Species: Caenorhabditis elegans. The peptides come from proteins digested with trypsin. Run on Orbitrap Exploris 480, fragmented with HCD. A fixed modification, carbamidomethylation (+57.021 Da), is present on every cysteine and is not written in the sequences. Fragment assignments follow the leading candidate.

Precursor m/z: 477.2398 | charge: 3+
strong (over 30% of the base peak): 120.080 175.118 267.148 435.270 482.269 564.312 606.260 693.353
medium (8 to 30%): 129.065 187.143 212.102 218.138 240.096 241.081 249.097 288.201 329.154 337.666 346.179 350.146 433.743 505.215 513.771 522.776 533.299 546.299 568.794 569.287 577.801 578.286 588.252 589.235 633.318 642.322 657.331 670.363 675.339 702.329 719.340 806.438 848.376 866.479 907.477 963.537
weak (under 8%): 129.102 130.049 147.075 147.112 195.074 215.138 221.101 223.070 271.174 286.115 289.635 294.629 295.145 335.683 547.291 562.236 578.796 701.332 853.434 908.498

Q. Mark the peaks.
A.
* 120.080 = Imm-F
* 175.118 = y1
* 187.143 = TL-CO internal
* 215.138 = TL internal
* 218.138 = y3²⁺
* 240.096 = b2-H2O
* 241.081 = b2-NH3
* 271.174 = y2-NH3
* 288.201 = y2
* 435.270 = y3
* 505.215 = b4-H2O
* 513.771 = y8-H2O²⁺
* 522.776 = y8²⁺
* 546.299 = y4-H2O
* 547.291 = y4-NH3
* 564.312 = y4
* 577.801 = y9-H2O²⁺
* 578.286 = y9-NH3²⁺
* 606.260 = b5-H2O
* 642.322 = y10-NH3²⁺
* 675.339 = y5-H2O
* 693.353 = y5
* 719.340 = b6-H2O
* 806.438 = y6
* 907.477 = y7

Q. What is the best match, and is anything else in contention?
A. EQQHTLEEFIR [99%]

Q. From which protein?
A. RING-type E3 ubiquitin transferase (rnf-126, Q9N3D1), residues 108 to 118.